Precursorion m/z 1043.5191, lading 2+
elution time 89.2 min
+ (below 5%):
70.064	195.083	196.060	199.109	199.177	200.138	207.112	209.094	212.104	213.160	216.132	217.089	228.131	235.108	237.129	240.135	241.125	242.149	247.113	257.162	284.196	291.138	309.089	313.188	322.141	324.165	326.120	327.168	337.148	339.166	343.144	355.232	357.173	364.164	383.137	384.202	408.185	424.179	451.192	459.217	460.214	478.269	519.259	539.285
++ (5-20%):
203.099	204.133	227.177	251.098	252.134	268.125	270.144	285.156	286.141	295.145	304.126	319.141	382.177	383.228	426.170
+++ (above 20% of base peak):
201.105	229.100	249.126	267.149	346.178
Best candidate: FFSSFGNLSSPTAILGNPMV
ID confidence: 0.25
Observed mass: 2085.024 Da
Fragment assignments: P immonium 70.064; y2 249.126; PTA-H2O internal 252.134; a2 267.149; PTA internal 270.144; ILG internal 284.196; GNL internal 285.156; SPT internal 286.141; b2 295.145; FSS-H2O internal 304.126; FGN internal 319.141; FSS internal 322.141; NPM internal 343.144; y3 346.178; AILG internal 355.232; SPTA internal 357.173; b3-H2O 364.164; b3 382.177; PTAI internal 383.228; b4-H2O 451.192; y4 460.214

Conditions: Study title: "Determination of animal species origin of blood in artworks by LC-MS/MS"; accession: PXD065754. Tryptic digestion (2 h, 25 °C, 50 mM NH4HCO3), C18 cleanup, dried; nanoLC on PepMap C18 trap and analytical column, formic acid water/acetonitrile gradient, ESI-Q-TOF MS/MS in positive mode, data-dependent top-10 fragmentation. The sample: extract: tryptic peptide digest. The enzyme used for digestion was trypsin. Note that the instrument was timsTOF HT.